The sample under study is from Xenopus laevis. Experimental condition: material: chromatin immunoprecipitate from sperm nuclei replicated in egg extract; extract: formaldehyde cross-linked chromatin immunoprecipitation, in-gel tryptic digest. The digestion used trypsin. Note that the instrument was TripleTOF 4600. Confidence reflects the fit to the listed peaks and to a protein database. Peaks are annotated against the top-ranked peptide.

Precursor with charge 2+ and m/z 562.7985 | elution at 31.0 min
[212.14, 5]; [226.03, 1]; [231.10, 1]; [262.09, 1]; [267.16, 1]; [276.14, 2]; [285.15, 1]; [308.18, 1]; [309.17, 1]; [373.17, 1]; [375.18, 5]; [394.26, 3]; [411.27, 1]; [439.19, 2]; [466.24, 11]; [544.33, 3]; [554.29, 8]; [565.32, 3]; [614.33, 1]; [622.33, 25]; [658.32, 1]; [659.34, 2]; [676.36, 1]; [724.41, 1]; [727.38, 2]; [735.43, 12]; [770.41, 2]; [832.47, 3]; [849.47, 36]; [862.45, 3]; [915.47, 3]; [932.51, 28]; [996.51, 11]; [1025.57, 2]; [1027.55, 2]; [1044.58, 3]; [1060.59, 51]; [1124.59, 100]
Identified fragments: 466.24 is y4, 565.32 is y5, 622.33 is y6, 735.43 is y7, 849.47 is y8, 996.51 is y9, 276.14 is b2, 932.51 is y9-CH4SO, 212.14 is b2-CH4SO, 554.29 is parent-NH3 2+, 1124.59 is parent
Top hit: KM[Oxidation]NLGVGAYR
How sure: high, 90%
Backbone bonds with an ion: 6 of 9